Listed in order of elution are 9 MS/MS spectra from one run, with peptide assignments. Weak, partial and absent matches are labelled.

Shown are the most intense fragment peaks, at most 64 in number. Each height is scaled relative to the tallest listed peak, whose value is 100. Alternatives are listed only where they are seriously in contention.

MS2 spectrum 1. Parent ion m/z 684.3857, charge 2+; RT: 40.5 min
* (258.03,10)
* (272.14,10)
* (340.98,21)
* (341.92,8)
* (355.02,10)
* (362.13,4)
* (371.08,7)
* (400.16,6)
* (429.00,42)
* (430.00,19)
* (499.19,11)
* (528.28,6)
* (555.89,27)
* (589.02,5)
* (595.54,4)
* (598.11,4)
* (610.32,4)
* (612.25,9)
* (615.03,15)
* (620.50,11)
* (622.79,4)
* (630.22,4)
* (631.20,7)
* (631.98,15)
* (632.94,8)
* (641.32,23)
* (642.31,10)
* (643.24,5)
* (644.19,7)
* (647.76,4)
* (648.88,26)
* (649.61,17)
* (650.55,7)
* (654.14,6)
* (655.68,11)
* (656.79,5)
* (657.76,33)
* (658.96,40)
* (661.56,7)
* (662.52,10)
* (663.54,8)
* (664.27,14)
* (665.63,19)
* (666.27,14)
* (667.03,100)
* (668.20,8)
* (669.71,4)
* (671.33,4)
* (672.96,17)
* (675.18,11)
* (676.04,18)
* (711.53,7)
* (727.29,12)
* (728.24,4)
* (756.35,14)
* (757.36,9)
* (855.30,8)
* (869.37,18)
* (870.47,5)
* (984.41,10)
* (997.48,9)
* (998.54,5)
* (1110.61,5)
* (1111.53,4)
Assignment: (cam)-AELQLDLQKPR (prob. 45%) / AE(cam)LQLDLQKPR (prob. 25%)
Localization is not certain.
Peak annotations (top candidate):
* (258.03,10) = b2
* (272.14,10) = y2
* (340.98,21) = ?
* (341.92,8) = ?
* (355.02,10) = ?
* (362.13,4) = ?
* (371.08,7) = b3
* (400.16,6) = y3
* (429.00,42) = ?
* (430.00,19) = ?
* (499.19,11) = b4
* (528.28,6) = y4
* (555.89,27) = y9++
* (589.02,5) = ?
* (595.54,4) = ?
* (598.11,4) = ?
* (610.32,4) = ?
* (612.25,9) = b5
* (615.03,15) = ?
* (620.50,11) = y10++
* (622.79,4) = ?
* (630.22,4) = ?
* (631.20,7) = ?
* (631.98,15) = ?
* (632.94,8) = ?
* (641.32,23) = y5
* (642.31,10) = y5 iso1
* (643.24,5) = ?
* (644.19,7) = ?
* (647.76,4) = ?
* (648.88,26) = ?
* (649.61,17) = ?
* (650.55,7) = ?
* (654.14,6) = ?
* (655.68,11) = ?
* (656.79,5) = ?
* (657.76,33) = ?
* (658.96,40) = ?
* (661.56,7) = ?
* (662.52,10) = ?
* (663.54,8) = ?
* (664.27,14) = ?
* (665.63,19) = ?
* (666.27,14) = ?
* (667.03,100) = ?
* (668.20,8) = ?
* (669.71,4) = ?
* (671.33,4) = ?
* (672.96,17) = ?
* (675.18,11) = prec-H2O++
* (676.04,18) = ?
* (711.53,7) = ?
* (727.29,12) = b6
* (728.24,4) = b6 iso1
* (756.35,14) = y6
* (757.36,9) = ?
* (855.30,8) = ?
* (869.37,18) = y7
* (870.47,5) = y7 iso1
* (984.41,10) = ?
* (997.48,9) = y8
* (998.54,5) = y8 iso1
* (1110.61,5) = y9
* (1111.53,4) = y9 iso1

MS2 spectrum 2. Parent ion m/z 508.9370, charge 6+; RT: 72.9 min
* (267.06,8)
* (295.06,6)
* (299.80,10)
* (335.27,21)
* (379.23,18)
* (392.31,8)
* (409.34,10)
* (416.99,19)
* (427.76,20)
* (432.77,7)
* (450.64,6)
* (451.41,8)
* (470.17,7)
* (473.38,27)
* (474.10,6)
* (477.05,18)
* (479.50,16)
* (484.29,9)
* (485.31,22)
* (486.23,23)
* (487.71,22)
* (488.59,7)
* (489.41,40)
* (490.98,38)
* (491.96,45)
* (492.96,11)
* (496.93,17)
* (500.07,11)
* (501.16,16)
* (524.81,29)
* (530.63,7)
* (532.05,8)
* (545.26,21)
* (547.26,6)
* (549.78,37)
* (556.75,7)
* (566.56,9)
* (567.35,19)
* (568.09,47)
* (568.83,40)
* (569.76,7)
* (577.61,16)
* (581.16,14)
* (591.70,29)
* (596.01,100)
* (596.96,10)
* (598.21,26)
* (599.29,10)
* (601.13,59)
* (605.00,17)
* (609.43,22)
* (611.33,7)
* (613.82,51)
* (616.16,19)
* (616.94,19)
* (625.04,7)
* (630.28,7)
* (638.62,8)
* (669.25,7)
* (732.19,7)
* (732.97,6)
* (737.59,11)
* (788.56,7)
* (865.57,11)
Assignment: KVADALANAAGHLDDLPGALSALSDLH(cam)AHK (prob. 25%) / KVADALANAAGHLDDLPGALSALSDLHAH(cam)K (prob. 25%) / KVADALANAAGHLDDLPGALSALSD(cam)LHAHK (prob. 20%)
Localization is not certain.
Peak annotations (top candidate):
* (267.06,8) = ?
* (295.06,6) = ?
* (299.80,10) = b6++
* (335.27,21) = b7++
* (379.23,18) = ?
* (392.31,8) = b8++
* (409.34,10) = ?
* (416.99,19) = ?
* (427.76,20) = b9++
* (432.77,7) = y7++
* (450.64,6) = ?
* (451.41,8) = ?
* (470.17,7) = ?
* (473.38,27) = ?
* (474.10,6) = ?
* (477.05,18) = ?
* (479.50,16) = ?
* (484.29,9) = ?
* (485.31,22) = b5
* (486.23,23) = ?
* (487.71,22) = ?
* (488.59,7) = ?
* (489.41,40) = y8++
* (490.98,38) = ?
* (491.96,45) = b11++
* (492.96,11) = ?
* (496.93,17) = ?
* (500.07,11) = ?
* (501.16,16) = ?
* (524.81,29) = y9++
* (530.63,7) = ?
* (532.05,8) = ?
* (545.26,21) = ?
* (547.26,6) = ?
* (549.78,37) = ?
* (556.75,7) = ?
* (566.56,9) = ?
* (567.35,19) = ?
* (568.09,47) = y16+++
* (568.83,40) = ?
* (569.76,7) = ?
* (577.61,16) = b18+++
* (581.16,14) = ?
* (591.70,29) = ?
* (596.01,100) = ?
* (596.96,10) = ?
* (598.21,26) = b6
* (599.29,10) = b6 iso1
* (601.13,59) = b19+++
* (605.00,17) = ?
* (609.43,22) = ?
* (611.33,7) = ?
* (613.82,51) = ?
* (616.16,19) = ?
* (616.94,19) = ?
* (625.04,7) = y11++
* (630.28,7) = ?
* (638.62,8) = ?
* (669.25,7) = b7
* (732.19,7) = b15++
* (732.97,6) = ?
* (737.59,11) = y14++
* (788.56,7) = ?
* (865.57,11) = b18++

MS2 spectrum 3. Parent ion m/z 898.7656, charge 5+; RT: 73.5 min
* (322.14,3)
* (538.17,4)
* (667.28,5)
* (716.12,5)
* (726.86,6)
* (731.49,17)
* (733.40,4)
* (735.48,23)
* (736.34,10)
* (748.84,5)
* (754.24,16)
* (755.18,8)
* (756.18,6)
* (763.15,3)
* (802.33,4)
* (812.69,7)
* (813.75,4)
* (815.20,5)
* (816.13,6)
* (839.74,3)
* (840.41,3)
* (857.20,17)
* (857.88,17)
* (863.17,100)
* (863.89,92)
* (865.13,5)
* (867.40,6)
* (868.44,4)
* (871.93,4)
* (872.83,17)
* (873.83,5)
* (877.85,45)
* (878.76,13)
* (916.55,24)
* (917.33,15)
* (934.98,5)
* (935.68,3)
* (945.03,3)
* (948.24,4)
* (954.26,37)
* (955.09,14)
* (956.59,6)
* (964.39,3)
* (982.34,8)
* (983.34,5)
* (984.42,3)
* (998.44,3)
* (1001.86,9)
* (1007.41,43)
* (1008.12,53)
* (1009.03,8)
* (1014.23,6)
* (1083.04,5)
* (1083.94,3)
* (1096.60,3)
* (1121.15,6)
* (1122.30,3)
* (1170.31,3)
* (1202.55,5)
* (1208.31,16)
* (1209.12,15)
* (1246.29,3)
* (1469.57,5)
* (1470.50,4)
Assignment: DSDGDGRGDAC(cam)KDDFDHDNVPDIDDIC(cam)PENFDISETDFR at M+1 (prob. 80%) / DSDGDGRGDAC(cam)KDDFDHDN(deam)VPDIDDIC(cam)PENFDISETDFR (prob. 5%)
Peak annotations (top candidate):
* (322.14,3) = y2
* (538.17,4) = y4
* (667.28,5) = y5
* (716.12,5) = ?
* (726.86,6) = ?
* (731.49,17) = b20+++
* (733.40,4) = ?
* (735.48,23) = y12++
* (736.34,10) = ?
* (748.84,5) = ?
* (754.24,16) = y6
* (755.18,8) = y6 iso1
* (756.18,6) = ?
* (763.15,3) = ?
* (802.33,4) = ?
* (812.69,7) = ?
* (813.75,4) = ?
* (815.20,5) = ?
* (816.13,6) = ?
* (839.74,3) = ?
* (840.41,3) = ?
* (857.20,17) = b9-H2O
* (857.88,17) = ?
* (863.17,100) = ?
* (863.89,92) = b16++
* (865.13,5) = ?
* (867.40,6) = y7
* (868.44,4) = y7 iso1
* (871.93,4) = ?
* (872.83,17) = ?
* (873.83,5) = ?
* (877.85,45) = ?
* (878.76,13) = ?
* (916.55,24) = b25+++
* (917.33,15) = ?
* (934.98,5) = ?
* (935.68,3) = ?
* (945.03,3) = ?
* (948.24,4) = ?
* (954.26,37) = b26+++
* (955.09,14) = ?
* (956.59,6) = ?
* (964.39,3) = y8-H2O
* (982.34,8) = y8
* (983.34,5) = y8 iso1
* (984.42,3) = ?
* (998.44,3) = ?
* (1001.86,9) = ?
* (1007.41,43) = b27+++
* (1008.12,53) = ?
* (1009.03,8) = ?
* (1014.23,6) = ?
* (1083.04,5) = ?
* (1083.94,3) = ?
* (1096.60,3) = b20++
* (1121.15,6) = ?
* (1122.30,3) = ?
* (1170.31,3) = ?
* (1202.55,5) = ?
* (1208.31,16) = b32+++
* (1209.12,15) = ?
* (1246.29,3) = ?
* (1469.57,5) = y12
* (1470.50,4) = y12 iso1

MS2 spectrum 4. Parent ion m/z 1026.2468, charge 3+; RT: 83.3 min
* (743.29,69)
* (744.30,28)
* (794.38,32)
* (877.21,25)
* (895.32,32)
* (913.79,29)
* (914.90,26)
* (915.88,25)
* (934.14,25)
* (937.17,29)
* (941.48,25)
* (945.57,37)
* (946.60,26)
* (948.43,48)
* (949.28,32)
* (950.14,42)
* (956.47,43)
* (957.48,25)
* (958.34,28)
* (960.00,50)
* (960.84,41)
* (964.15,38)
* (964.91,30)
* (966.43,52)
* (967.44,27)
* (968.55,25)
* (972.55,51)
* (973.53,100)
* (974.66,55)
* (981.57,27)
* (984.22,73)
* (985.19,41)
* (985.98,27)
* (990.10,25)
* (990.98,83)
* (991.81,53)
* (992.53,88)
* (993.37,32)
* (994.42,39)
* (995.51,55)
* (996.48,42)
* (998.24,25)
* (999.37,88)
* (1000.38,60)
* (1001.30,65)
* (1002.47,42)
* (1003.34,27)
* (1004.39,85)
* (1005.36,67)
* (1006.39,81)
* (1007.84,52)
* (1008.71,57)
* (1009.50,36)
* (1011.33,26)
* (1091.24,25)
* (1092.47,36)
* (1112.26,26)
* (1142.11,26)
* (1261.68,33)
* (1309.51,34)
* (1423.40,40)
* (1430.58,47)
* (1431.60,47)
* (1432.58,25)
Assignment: VYLFLQPKGPQALSTPTLLLTGTQLYGR at M+1 (prob. 45%)
Peak annotations:
* (743.29,69) = ?
* (744.30,28) = ?
* (794.38,32) = y7
* (877.21,25) = ?
* (895.32,32) = y8
* (913.79,29) = ?
* (914.90,26) = ?
* (915.88,25) = ?
* (934.14,25) = ?
* (937.17,29) = ?
* (941.48,25) = ?
* (945.57,37) = ?
* (946.60,26) = ?
* (948.43,48) = ?
* (949.28,32) = ?
* (950.14,42) = ?
* (956.47,43) = ?
* (957.48,25) = ?
* (958.34,28) = ?
* (960.00,50) = ?
* (960.84,41) = ?
* (964.15,38) = ?
* (964.91,30) = ?
* (966.43,52) = ?
* (967.44,27) = ?
* (968.55,25) = ?
* (972.55,51) = ?
* (973.53,100) = ?
* (974.66,55) = ?
* (981.57,27) = ?
* (984.22,73) = ?
* (985.19,41) = ?
* (985.98,27) = ?
* (990.10,25) = ?
* (990.98,83) = ?
* (991.81,53) = ?
* (992.53,88) = ?
* (993.37,32) = ?
* (994.42,39) = ?
* (995.51,55) = ?
* (996.48,42) = ?
* (998.24,25) = ?
* (999.37,88) = ?
* (1000.38,60) = ?
* (1001.30,65) = ?
* (1002.47,42) = ?
* (1003.34,27) = ?
* (1004.39,85) = ?
* (1005.36,67) = ?
* (1006.39,81) = ?
* (1007.84,52) = ?
* (1008.71,57) = y9
* (1009.50,36) = ?
* (1011.33,26) = ?
* (1091.24,25) = b20++
* (1092.47,36) = ?
* (1112.26,26) = ?
* (1142.11,26) = b21++
* (1261.68,33) = ?
* (1309.51,34) = ?
* (1423.40,40) = ?
* (1430.58,47) = ?
* (1431.60,47) = ?
* (1432.58,25) = ?

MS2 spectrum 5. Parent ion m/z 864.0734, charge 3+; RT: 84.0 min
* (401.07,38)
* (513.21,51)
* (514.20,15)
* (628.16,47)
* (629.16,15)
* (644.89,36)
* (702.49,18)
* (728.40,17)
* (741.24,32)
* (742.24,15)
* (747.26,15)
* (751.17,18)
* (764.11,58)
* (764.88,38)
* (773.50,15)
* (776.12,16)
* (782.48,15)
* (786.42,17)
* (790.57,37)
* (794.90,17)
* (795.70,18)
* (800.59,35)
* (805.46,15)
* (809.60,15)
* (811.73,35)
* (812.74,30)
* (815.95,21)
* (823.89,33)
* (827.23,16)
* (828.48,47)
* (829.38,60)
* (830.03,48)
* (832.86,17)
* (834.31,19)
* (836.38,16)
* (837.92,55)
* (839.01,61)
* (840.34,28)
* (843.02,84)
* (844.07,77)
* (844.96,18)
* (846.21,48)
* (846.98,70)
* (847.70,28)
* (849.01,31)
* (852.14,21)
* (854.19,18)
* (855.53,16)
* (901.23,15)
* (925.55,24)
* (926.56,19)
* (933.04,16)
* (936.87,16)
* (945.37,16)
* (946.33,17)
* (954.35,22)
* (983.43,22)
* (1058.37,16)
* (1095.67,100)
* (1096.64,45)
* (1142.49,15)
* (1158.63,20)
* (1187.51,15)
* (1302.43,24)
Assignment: REDPTFQALEDFGTELIDSGH(cam)R (prob. 35%)
Peak annotations:
* (401.07,38) = b3
* (513.21,51) = y4
* (514.20,15) = y4 iso1
* (628.16,47) = y5
* (629.16,15) = y5 iso1
* (644.89,36) = y11++
* (702.49,18) = y12++
* (728.40,17) = ?
* (741.24,32) = y6
* (742.24,15) = y6 iso1
* (747.26,15) = ?
* (751.17,18) = ?
* (764.11,58) = ?
* (764.88,38) = ?
* (773.50,15) = ?
* (776.12,16) = ?
* (782.48,15) = ?
* (786.42,17) = ?
* (790.57,37) = ?
* (794.90,17) = ?
* (795.70,18) = ?
* (800.59,35) = ?
* (805.46,15) = ?
* (809.60,15) = ?
* (811.73,35) = ?
* (812.74,30) = ?
* (815.95,21) = ?
* (823.89,33) = y14++
* (827.23,16) = ?
* (828.48,47) = ?
* (829.38,60) = ?
* (830.03,48) = ?
* (832.86,17) = ?
* (834.31,19) = ?
* (836.38,16) = y7-H2O
* (837.92,55) = ?
* (839.01,61) = ?
* (840.34,28) = ?
* (843.02,84) = ?
* (844.07,77) = ?
* (844.96,18) = ?
* (846.21,48) = ?
* (846.98,70) = ?
* (847.70,28) = ?
* (849.01,31) = ?
* (852.14,21) = ?
* (854.19,18) = y7
* (855.53,16) = ?
* (901.23,15) = ?
* (925.55,24) = b16++
* (926.56,19) = ?
* (933.04,16) = ?
* (936.87,16) = ?
* (945.37,16) = b8
* (946.33,17) = ?
* (954.35,22) = ?
* (983.43,22) = y8
* (1058.37,16) = b9
* (1095.67,100) = y19++
* (1096.64,45) = ?
* (1142.49,15) = ?
* (1158.63,20) = ?
* (1187.51,15) = b10
* (1302.43,24) = b11

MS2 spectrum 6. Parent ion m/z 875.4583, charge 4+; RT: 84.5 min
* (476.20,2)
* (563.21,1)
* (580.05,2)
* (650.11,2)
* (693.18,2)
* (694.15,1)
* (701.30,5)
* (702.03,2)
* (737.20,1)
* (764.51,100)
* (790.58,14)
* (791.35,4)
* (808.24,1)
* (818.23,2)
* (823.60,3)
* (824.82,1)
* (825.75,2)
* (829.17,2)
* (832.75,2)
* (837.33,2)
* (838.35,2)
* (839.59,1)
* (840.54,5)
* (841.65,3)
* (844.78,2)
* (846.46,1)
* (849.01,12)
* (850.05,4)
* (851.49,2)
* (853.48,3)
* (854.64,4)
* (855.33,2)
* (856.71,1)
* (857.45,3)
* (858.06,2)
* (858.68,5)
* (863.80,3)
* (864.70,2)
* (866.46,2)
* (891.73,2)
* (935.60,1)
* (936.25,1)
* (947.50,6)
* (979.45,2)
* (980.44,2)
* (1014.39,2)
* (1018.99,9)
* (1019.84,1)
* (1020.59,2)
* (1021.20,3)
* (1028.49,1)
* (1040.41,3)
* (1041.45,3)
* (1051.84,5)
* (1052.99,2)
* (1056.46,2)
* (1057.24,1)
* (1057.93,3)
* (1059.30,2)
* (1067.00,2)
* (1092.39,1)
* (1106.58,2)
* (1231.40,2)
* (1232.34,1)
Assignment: PEEFFQFLYPKTGVTGPYVLGTGLSLYFLSK (prob. 55%)
Peak annotations:
* (476.20,2) = y4-H2O
* (563.21,1) = ?
* (580.05,2) = ?
* (650.11,2) = ?
* (693.18,2) = ?
* (694.15,1) = ?
* (701.30,5) = ?
* (702.03,2) = ?
* (737.20,1) = ?
* (764.51,100) = b12++
* (790.58,14) = ?
* (791.35,4) = ?
* (808.24,1) = ?
* (818.23,2) = ?
* (823.60,3) = ?
* (824.82,1) = ?
* (825.75,2) = ?
* (829.17,2) = ?
* (832.75,2) = ?
* (837.33,2) = ?
* (838.35,2) = ?
* (839.59,1) = ?
* (840.54,5) = y7-NH3
* (841.65,3) = y7-NH3 iso1
* (844.78,2) = ?
* (846.46,1) = ?
* (849.01,12) = y16-H2O++
* (850.05,4) = ?
* (851.49,2) = ?
* (853.48,3) = ?
* (854.64,4) = ?
* (855.33,2) = ?
* (856.71,1) = ?
* (857.45,3) = y7
* (858.06,2) = y16++
* (858.68,5) = ?
* (863.80,3) = ?
* (864.70,2) = ?
* (866.46,2) = ?
* (891.73,2) = ?
* (935.60,1) = ?
* (936.25,1) = ?
* (947.50,6) = ?
* (979.45,2) = ?
* (980.44,2) = ?
* (1014.39,2) = ?
* (1018.99,9) = ?
* (1019.84,1) = ?
* (1020.59,2) = ?
* (1021.20,3) = ?
* (1028.49,1) = ?
* (1040.41,3) = ?
* (1041.45,3) = ?
* (1051.84,5) = ?
* (1052.99,2) = ?
* (1056.46,2) = ?
* (1057.24,1) = ?
* (1057.93,3) = ?
* (1059.30,2) = ?
* (1067.00,2) = ?
* (1092.39,1) = ?
* (1106.58,2) = ?
* (1231.40,2) = ?
* (1232.34,1) = ?

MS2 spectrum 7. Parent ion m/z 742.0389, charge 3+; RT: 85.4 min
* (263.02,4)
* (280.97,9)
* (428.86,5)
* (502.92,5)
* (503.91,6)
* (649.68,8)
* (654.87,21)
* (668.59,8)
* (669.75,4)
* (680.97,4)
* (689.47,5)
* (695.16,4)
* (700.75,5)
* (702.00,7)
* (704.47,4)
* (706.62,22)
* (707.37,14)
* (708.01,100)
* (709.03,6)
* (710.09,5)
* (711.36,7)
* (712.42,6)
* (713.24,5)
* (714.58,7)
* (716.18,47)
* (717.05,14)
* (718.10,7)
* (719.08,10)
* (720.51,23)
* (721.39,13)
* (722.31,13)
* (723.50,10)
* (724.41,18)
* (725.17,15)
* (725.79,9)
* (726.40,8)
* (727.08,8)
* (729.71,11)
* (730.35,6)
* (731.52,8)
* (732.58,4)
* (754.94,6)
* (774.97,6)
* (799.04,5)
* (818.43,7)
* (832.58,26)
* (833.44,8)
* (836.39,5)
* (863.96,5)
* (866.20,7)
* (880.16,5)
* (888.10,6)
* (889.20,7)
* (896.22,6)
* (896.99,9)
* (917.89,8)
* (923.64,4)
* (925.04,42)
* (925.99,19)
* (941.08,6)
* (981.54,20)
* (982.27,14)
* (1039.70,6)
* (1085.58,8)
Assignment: FDLGQDVIDFTGH(cam)SLALYR (prob. 30%) / FDLGQDVID(cam)FTGHSLALYR (prob. 10%)
Localization is not certain.
Peak annotations (top candidate):
* (263.02,4) = b2
* (280.97,9) = ?
* (428.86,5) = ?
* (502.92,5) = ?
* (503.91,6) = ?
* (649.68,8) = ?
* (654.87,21) = b12++ or y17+++
* (668.59,8) = ?
* (669.75,4) = ?
* (680.97,4) = ?
* (689.47,5) = ?
* (695.16,4) = ?
* (700.75,5) = ?
* (702.00,7) = ?
* (704.47,4) = y6-H2O
* (706.62,22) = ?
* (707.37,14) = ?
* (708.01,100) = ?
* (709.03,6) = ?
* (710.09,5) = ?
* (711.36,7) = ?
* (712.42,6) = ?
* (713.24,5) = ?
* (714.58,7) = ?
* (716.18,47) = ?
* (717.05,14) = ?
* (718.10,7) = ?
* (719.08,10) = ?
* (720.51,23) = ?
* (721.39,13) = ?
* (722.31,13) = ?
* (723.50,10) = ?
* (724.41,18) = ?
* (725.17,15) = ?
* (725.79,9) = y12++
* (726.40,8) = ?
* (727.08,8) = ?
* (729.71,11) = ?
* (730.35,6) = ?
* (731.52,8) = ?
* (732.58,4) = ?
* (754.94,6) = ?
* (774.97,6) = y13++
* (799.04,5) = ?
* (818.43,7) = ?
* (832.58,26) = y14++
* (833.44,8) = ?
* (836.39,5) = ?
* (863.96,5) = ?
* (866.20,7) = ?
* (880.16,5) = ?
* (888.10,6) = ?
* (889.20,7) = ?
* (896.22,6) = ?
* (896.99,9) = ?
* (917.89,8) = ?
* (923.64,4) = ?
* (925.04,42) = y16++
* (925.99,19) = ?
* (941.08,6) = ?
* (981.54,20) = y17++
* (982.27,14) = ?
* (1039.70,6) = ?
* (1085.58,8) = ?

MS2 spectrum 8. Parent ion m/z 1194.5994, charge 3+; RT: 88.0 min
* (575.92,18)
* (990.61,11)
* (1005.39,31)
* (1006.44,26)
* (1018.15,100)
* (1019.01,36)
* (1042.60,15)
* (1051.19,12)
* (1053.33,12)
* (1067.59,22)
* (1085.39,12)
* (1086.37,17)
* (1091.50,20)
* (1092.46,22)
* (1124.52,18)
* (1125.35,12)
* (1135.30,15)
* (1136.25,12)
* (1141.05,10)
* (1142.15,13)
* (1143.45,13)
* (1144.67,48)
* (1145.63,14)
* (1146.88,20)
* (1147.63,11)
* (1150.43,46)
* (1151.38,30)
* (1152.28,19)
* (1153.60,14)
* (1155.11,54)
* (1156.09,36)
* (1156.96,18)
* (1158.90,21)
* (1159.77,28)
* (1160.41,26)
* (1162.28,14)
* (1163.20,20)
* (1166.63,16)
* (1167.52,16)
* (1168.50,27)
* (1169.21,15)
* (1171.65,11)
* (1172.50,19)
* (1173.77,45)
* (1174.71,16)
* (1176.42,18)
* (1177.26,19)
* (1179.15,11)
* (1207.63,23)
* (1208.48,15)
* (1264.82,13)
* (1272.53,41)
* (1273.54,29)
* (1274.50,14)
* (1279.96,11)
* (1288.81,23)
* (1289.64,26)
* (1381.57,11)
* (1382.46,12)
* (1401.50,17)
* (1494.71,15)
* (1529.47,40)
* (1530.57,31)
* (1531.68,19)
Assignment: DADEPQRLQFPLPSAQWSLEPGIPQWANYVK at M+1 (prob. 55%)
Peak annotations:
* (575.92,18) = ?
* (990.61,11) = b17++
* (1005.39,31) = y8
* (1006.44,26) = ?
* (1018.15,100) = ?
* (1019.01,36) = ?
* (1042.60,15) = ?
* (1051.19,12) = y27+++
* (1053.33,12) = b9
* (1067.59,22) = ?
* (1085.39,12) = ?
* (1086.37,17) = y19++
* (1091.50,20) = ?
* (1092.46,22) = ?
* (1124.52,18) = ?
* (1125.35,12) = ?
* (1135.30,15) = ?
* (1136.25,12) = ?
* (1141.05,10) = ?
* (1142.15,13) = ?
* (1143.45,13) = ?
* (1144.67,48) = ?
* (1145.63,14) = ?
* (1146.88,20) = ?
* (1147.63,11) = ?
* (1150.43,46) = ?
* (1151.38,30) = ?
* (1152.28,19) = ?
* (1153.60,14) = ?
* (1155.11,54) = b20++
* (1156.09,36) = ?
* (1156.96,18) = ?
* (1158.90,21) = ?
* (1159.77,28) = ?
* (1160.41,26) = ?
* (1162.28,14) = ?
* (1163.20,20) = ?
* (1166.63,16) = ?
* (1167.52,16) = ?
* (1168.50,27) = ?
* (1169.21,15) = ?
* (1171.65,11) = ?
* (1172.50,19) = ?
* (1173.77,45) = ?
* (1174.71,16) = ?
* (1176.42,18) = ?
* (1177.26,19) = ?
* (1179.15,11) = ?
* (1207.63,23) = ?
* (1208.48,15) = ?
* (1264.82,13) = y22++
* (1272.53,41) = y11
* (1273.54,29) = y11 iso1
* (1274.50,14) = ?
* (1279.96,11) = ?
* (1288.81,23) = b23++
* (1289.64,26) = ?
* (1381.57,11) = ?
* (1382.46,12) = ?
* (1401.50,17) = b25++ or y12
* (1494.71,15) = b26++
* (1529.47,40) = b27++
* (1530.57,31) = ?
* (1531.68,19) = ?

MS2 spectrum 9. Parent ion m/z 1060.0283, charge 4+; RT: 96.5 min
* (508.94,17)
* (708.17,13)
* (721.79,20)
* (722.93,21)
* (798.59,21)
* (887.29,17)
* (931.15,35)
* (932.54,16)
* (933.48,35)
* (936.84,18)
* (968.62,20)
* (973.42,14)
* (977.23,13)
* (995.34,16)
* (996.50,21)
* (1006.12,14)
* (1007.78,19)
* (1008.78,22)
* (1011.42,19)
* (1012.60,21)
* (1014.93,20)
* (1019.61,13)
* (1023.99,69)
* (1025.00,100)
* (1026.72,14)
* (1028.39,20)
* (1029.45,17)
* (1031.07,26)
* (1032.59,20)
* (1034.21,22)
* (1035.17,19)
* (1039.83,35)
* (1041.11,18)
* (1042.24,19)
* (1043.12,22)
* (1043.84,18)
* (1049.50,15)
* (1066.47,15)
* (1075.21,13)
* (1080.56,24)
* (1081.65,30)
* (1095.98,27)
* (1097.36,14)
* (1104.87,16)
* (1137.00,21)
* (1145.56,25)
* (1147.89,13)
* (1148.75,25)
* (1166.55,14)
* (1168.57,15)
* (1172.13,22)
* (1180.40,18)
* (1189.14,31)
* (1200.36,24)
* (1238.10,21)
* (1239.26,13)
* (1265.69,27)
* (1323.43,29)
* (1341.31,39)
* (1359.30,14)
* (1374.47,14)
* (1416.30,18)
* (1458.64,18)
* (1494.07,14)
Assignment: no peptide assigned

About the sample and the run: Proteolysis was carried out with trypsin. Acquired with CID fragmentation. Fragment m/z values are accurate only to about 0.5.